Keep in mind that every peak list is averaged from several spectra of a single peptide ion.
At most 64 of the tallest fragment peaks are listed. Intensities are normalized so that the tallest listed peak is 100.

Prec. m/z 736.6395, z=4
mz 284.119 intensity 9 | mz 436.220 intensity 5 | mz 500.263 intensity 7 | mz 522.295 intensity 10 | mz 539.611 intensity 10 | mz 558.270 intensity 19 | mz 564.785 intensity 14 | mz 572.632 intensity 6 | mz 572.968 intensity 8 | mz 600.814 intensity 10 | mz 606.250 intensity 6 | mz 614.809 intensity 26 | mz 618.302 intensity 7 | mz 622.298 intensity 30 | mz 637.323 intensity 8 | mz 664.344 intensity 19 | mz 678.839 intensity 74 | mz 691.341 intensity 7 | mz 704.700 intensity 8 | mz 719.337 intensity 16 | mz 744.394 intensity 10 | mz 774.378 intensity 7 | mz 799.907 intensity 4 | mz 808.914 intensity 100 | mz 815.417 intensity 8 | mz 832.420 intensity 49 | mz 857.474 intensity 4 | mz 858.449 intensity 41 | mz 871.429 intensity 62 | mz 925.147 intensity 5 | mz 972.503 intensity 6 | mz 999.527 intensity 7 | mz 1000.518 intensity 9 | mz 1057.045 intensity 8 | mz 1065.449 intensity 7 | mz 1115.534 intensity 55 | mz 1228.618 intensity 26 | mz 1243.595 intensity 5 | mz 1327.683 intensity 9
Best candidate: GNEAPHIIPADIVFIIDEKPHDVFTR (prob. 99%)
Modified residues: none
Elemental formula: C135H207N35O39
Calculated mass: 2942.5290 Da
Bonds covered: 15 of 25
Peak labels: y4+ 522.295; y5+ 637.323; y6+ 774.378; y7+ 871.429; y7++ 436.220; y8+ 999.527; y8++ 500.263; y9++ 564.785; y10+ 1243.595; y10++ 622.298; y11++ 678.839; y13++ 808.914; y13+++ 539.611; y14++ 858.449; y14+++ 572.632; y16++ 972.503; y18+++ 704.700; b6+ 606.250; b7+ 719.337; b8+ 832.420; b11+ 1115.534; b11++ 558.270; b12+ 1228.618; b12++ 614.809; b13+ 1327.683; b13++ 664.344; y13-H2O++ 799.907; a7+ 691.341; internal-PAD 284.119; y14+++ isotope 572.968

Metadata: The sample was sourced from Zea mays. The spectra were recorded with CID fragmentation.